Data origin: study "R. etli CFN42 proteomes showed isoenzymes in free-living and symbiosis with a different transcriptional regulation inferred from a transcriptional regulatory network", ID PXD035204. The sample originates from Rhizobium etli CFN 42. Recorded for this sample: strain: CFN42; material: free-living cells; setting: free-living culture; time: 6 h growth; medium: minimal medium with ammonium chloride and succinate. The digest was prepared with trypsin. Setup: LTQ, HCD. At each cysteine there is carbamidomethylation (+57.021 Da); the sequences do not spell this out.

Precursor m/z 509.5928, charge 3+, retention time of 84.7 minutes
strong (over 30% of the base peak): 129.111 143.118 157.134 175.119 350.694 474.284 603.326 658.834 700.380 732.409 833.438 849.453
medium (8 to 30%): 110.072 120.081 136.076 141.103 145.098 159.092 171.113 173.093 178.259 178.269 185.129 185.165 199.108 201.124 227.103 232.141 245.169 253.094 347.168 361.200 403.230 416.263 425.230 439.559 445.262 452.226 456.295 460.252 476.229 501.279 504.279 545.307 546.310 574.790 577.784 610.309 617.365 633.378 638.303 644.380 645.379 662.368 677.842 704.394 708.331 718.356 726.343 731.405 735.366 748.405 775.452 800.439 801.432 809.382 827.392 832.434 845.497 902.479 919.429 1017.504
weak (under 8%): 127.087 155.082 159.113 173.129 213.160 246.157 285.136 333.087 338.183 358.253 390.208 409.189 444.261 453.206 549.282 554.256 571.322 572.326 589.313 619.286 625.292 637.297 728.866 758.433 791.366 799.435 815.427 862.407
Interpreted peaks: 175.119 = y1 | 361.200 = y2 | 474.284 = y3 | 603.326 = y4 | 700.380 = y5 | 350.694 = y5++ | 801.432 = y6 | 902.479 = y7 | 1017.504 = y8 | 577.784 = y9++ | 677.842 = y11++ | 173.093 = b2 | 625.292 = b6 | 726.343 = b7 | 827.392 = b8 | 155.082 = b2-H2O | 708.331 = b7-H2O | 809.382 = b8-H2O | 574.790 = b11-H2O++ | 145.098 = a2 | 338.183 = int. SLH | 110.072 = imm H | 159.092 = imm W
First choice: ATSLHDTTPEIWR
Match probability: 0.99
Not ruled out: n/a
Mods: none
Formula: C67H103N19O22
Precursor mass error: +2.7 ppm
Explained intensity: 32%
Backbone bonds with an ion: 10 of 12
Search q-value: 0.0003
Source protein: Probable oxidoreductase protein (RHE_PE00386, Q2K125)
Residues: 91-103
Protein's organism: Rhizobium etli
Observed mass: 1525.757 Da